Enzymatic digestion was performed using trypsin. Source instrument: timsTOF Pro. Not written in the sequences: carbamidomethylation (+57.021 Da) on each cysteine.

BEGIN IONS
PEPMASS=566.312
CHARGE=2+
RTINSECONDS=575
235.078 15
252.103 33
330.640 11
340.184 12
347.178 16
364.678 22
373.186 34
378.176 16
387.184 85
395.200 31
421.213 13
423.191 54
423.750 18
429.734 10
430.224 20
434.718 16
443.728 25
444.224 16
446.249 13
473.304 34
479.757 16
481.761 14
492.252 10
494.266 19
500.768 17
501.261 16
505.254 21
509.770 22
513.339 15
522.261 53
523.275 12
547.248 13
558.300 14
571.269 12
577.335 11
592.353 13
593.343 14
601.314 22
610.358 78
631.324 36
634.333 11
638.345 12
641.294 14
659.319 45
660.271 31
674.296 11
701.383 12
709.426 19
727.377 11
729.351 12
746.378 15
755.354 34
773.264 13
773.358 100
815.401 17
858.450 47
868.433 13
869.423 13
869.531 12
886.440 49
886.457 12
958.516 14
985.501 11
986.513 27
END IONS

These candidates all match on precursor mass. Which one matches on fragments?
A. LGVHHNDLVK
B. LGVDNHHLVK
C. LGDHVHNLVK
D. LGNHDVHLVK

LGDHVHNLVK, listed as C. How many b and y ions match? 5 for A, 5 for B, 12 for C and 5 for D.

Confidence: 99%
Assigned peaks: 378.176 (b7-H2O++), 387.184 (b7++), 395.200 (a4), 423.191 (b4), 423.750 (y7++), 434.718 (b8-H2O++), 443.728 (b8++), 473.304 (y4), 494.266 (a5), 500.768 (y9-H2O++), 501.261 (y9-NH3++), 509.770 (y9++), 522.261 (b5), 593.343 (y5-NH3), 610.358 (y5), 631.324 (a6), 659.319 (b6), 709.426 (y6), 755.354 (b7-H2O), 773.358 (b7), 858.450 (a8), 868.433 (b8-H2O), 869.423 (b8-NH3), 886.457 (b8), 985.501 (b9)